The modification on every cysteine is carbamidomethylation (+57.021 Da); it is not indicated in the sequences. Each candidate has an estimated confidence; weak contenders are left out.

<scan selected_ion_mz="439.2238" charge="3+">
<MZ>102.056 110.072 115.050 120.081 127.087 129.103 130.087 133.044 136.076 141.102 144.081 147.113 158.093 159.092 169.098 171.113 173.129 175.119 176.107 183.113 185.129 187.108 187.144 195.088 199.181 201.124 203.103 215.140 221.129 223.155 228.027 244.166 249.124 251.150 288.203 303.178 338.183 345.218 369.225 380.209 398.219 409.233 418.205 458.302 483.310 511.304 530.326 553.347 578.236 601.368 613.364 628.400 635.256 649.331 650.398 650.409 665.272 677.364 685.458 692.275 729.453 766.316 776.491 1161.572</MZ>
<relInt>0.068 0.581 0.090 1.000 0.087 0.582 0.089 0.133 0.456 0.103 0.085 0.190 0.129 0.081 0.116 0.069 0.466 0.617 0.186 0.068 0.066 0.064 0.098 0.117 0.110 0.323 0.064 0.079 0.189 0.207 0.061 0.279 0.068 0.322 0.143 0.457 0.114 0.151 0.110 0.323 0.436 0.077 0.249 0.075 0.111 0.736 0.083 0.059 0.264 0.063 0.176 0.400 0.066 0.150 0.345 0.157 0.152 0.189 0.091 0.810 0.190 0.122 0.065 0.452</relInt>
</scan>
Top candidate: HIFLIGGCDGAR (99%)
Modifications: only the fixed ones | Chemical formula: C57H90N18O16S | Precursor mass error: -0.5 ppm | Backbone bonds with an ion: 9 of 11 | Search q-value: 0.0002 | Order taken from the database: H1-I2, G10-A11
Ion assignments: 175.119 [y1 +R], 303.178 [y3 +GA], 418.205 [y4 +D], 578.236 [y5 +C], 635.256 [y6 +G], 692.275 [y7 +G], 251.150 [b2 +HI], 398.219 [b3 +F], 511.304 [b4 +L], 158.093 [y1-NH3], 1161.572 [y11-NH3], 380.209 [b3-H2O], 223.155 [a2], 483.310 [a4], 115.050 [internal-GG], 171.113 [internal-IG], 110.072 [immonium H], 120.081 [immonium F], 133.044 [immonium C(cam)]

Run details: Taxonomy: Enterobacter cloacae. The sample: strain: ATCC 23355; material: cell lysate; extract: streptavidin enrichment of click-labelled proteins. Digest: trypsin. Instrument: Q Exactive Plus. The software merged each recognised isotope cluster into one peak at charge 1.